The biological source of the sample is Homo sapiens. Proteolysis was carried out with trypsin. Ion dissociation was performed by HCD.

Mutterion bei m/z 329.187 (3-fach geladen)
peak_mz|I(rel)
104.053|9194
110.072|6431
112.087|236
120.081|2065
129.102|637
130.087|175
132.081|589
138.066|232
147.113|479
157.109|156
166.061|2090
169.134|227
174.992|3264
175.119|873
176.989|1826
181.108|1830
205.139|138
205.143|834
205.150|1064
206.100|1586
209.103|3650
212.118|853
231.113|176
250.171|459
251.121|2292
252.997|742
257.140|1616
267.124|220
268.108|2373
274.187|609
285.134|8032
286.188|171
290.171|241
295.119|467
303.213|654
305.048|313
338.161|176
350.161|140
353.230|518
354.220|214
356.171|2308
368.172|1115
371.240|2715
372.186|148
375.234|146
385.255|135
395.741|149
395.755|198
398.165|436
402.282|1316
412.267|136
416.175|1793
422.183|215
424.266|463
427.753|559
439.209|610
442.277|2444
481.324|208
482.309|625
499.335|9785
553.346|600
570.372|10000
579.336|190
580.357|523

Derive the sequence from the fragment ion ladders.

With m/z 329.187 and charge 3+, the precursor has a neutral mass of 984.539 Da.

y ladder (C-terminus first), start = water + proton (19.018):
y1 147.113: +128.095 = K
y2 303.213: +156.100 = R
y3 402.282: +99.069 = V
y4 499.335: +97.053 = P
y5 570.372: +71.037 = A
What is left from the last y ion to MH+: 415.17 = residues not identified by this step

Partial sequence: [415.17 Da]APVRK.

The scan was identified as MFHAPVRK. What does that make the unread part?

415.17 Da is MFH, whose residues add up to 415.168.
Its calculated mass is 984.533 Da, and the precursor gives 984.539.

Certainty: 0.99
Fragment assignments: 104.053 M immonium; 110.072 H immonium; 112.087 R-NH3 immonium; 120.081 F immonium; 129.102 y1-H2O; 130.087 y1-NH3; 147.113 y1; 181.108 int HA-CO; 209.103 int HA; 250.171 y4 2+; 251.121 a2; 257.140 int FH-CO; 285.134 int FH; 286.188 y2-NH3; 303.213 y2; 353.230 int PVR; 354.220 y6 2+; 356.171 int FHA; 385.255 y3-NH3; 398.165 b3-H2O; 402.282 y3; 416.175 b3; 424.266 int APVR; 427.753 y7 2+; 481.324 y4-H2O; 482.309 y4-NH3; 499.335 y4; 553.346 y5-NH3; 570.372 y5